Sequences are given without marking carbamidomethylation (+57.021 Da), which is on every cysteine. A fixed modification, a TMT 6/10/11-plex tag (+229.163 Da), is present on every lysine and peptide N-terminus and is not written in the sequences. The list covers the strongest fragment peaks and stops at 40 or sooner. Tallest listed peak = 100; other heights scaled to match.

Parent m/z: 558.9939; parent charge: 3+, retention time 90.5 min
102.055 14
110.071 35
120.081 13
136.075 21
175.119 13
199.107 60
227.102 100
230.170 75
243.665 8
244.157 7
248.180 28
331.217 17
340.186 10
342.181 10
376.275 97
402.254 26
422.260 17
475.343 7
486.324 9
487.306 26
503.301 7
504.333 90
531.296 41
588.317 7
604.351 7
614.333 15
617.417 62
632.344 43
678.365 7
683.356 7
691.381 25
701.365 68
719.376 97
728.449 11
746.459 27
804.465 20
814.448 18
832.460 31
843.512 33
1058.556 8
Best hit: TAETSLPEIQK - 99%
Elemental formula: C68[13C]8H129N15[15N]2O24
Calculated mass: 1673.9605 Da
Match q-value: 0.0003
Observed mass: 1673.960 Da
Order not shown by the fragments: none
Annotation: imm. E (102.055), internal PE-CO (199.107), internal PE (227.102), cleaved tag (230.170), y2-NH3++ (244.157), b1+ (331.217), internal LPE (340.186), y1+ (376.275), b2+ (402.254), y5++ (422.260), y2-H2O+ (486.324), y2-NH3+ (487.306), a3+ (503.301), y2+ (504.333), b3+ (531.296), a4+ (604.351), b4-H2O+ (614.333), y3+ (617.417), b4+ (632.344), a5+ (691.381), b5-H2O+ (701.365), b5+ (719.376), y4-H2O+ (728.449), y4+ (746.459), a6+ (804.465), b6-H2O+ (814.448), b6+ (832.460), y5+ (843.512), b8+ (1058.556)

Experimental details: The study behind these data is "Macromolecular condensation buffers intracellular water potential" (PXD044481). The sample originates from Mus musculus. Experimental condition: material: primary lung fibroblasts; tmt channels: control, hypoosmotic, hyperosmotic, low temperature, high temperature (duplicates) mixed in one run. Protease: trypsin. Run on Q Exactive, fragmented with HCD.